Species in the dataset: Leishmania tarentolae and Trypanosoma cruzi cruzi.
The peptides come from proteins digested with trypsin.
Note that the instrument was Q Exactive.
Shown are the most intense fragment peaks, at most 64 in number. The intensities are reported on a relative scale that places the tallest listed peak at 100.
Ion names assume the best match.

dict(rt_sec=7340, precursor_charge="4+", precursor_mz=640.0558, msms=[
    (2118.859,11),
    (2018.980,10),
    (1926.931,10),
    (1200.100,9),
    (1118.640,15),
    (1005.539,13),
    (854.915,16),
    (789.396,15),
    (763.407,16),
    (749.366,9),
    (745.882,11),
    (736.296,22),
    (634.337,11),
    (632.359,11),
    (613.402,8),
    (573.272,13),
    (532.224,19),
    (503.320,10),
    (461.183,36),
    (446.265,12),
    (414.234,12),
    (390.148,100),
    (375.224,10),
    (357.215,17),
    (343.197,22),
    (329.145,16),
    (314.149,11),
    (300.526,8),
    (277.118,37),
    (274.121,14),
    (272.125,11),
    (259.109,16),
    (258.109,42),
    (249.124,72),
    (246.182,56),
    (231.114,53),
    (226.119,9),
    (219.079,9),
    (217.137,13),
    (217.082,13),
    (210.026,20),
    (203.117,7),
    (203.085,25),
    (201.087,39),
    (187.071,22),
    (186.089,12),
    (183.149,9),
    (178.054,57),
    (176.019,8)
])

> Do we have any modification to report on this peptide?
No, none to report.

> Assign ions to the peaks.
187.07 internal EG | 201.09 internal AE | 203.09 internal MA | 217.08 internal SE | 219.08 internal MS | 246.18 y2 | 249.12 a2 | 258.11 internal AEG | 259.11 b2-H2O | 272.13 internal AAE | 274.12 internal MAA | 277.12 b2 | 329.15 internal AAEG | 357.22 y3-H2O | 375.22 y3 | 390.15 b3-H2O | 461.18 b4-H2O | 503.32 y4 | 532.22 b5-H2O | 632.36 y5 | 736.30 b7 | 745.88 y12 2+ | 763.41 y6 | 789.40 y13 2+ | 854.92 y14 2+ | 1005.54 y8

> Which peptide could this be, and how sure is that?
1. EFMAAEGIMSEDQLNKMEKEVK, 0.99

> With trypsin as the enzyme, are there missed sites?
The count is 2, after K16 and K19.